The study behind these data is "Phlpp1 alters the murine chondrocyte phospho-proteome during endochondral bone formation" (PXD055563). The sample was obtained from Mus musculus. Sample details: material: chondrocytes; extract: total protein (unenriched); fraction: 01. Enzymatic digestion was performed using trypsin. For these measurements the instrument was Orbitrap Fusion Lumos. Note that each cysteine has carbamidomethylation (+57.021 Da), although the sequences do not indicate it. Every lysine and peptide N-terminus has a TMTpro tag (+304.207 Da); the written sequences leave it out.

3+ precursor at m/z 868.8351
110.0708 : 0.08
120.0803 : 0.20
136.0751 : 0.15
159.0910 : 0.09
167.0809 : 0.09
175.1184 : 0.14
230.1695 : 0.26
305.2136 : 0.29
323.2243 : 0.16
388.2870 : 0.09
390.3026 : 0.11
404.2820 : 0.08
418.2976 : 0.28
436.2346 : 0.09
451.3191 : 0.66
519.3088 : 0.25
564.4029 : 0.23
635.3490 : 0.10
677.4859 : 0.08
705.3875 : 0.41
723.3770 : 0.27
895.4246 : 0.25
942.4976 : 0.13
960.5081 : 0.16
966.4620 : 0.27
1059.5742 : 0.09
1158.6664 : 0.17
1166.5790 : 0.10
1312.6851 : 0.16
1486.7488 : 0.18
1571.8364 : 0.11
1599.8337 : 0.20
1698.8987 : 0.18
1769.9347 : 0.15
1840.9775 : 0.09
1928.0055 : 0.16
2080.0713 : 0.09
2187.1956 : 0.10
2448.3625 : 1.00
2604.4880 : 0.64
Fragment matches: 451.3191 y(1) | 2604.4880 prec | 305.2136 tag ion | 418.2976 b(1) | 564.4029 y(2) | 1599.8337 b(13) | 1486.7488 b(12) | 1698.8987 b(14) | 1928.0055 b(17) | 1312.6851 b(10) | 1769.9347 b(15) | 1571.8364 a(13) | 390.3026 a(1) | 635.3490 b(3) | 2187.1956 y(19) | 1840.9775 b(16) | 677.4859 y(3)
Peptide candidates:
1. IGCLLSGGLDSSLVAASLLK + a sodium ion in place of a proton (+21.982 Da) (site open), probability 90%
Protein match: Asparagine synthetase [glutamine-hydrolyzing] (Asns, Q61024)
Position in protein: 253-272
Precursor neutral mass: 2603.483 Da